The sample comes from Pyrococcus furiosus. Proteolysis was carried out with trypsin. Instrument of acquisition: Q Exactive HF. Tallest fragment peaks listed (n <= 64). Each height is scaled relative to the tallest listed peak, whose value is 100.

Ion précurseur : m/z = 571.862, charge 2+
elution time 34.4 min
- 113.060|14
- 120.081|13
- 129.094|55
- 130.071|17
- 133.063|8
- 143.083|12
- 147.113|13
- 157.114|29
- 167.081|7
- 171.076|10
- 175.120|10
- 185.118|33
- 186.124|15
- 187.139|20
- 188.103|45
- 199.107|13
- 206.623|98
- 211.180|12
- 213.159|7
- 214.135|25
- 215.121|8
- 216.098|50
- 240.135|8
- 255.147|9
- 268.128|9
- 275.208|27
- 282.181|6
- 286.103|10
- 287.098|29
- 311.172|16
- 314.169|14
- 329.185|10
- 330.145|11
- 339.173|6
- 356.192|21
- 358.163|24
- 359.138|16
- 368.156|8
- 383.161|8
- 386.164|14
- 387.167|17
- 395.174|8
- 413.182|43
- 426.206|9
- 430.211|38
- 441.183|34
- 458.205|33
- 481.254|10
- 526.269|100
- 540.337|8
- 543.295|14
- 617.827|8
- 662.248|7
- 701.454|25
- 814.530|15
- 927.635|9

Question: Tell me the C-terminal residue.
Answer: Lysine, written K.

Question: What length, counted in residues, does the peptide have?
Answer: 10 residues.

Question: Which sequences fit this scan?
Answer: NTLIELAIKK
Chance of being right: 99%

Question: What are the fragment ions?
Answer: {"y1": 147.113, "a2": 188.103, "b2": 216.098, "y2": 275.208, "b3-H2O": 311.172, "b3": 329.185, "y6": 701.454, "y7": 814.530, "y8": 927.635}

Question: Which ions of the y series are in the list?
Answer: y1, y2, y6, y7 and y8.

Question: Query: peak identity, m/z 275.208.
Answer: That's y2 at m/z 275.208, in other words the last 2 residues (KK), charge 1+.

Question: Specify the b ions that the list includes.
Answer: b2 and b3.

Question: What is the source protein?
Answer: Large ribosomal subunit protein uL10 (rpl10, Q8TZJ8), residues 57 to 66.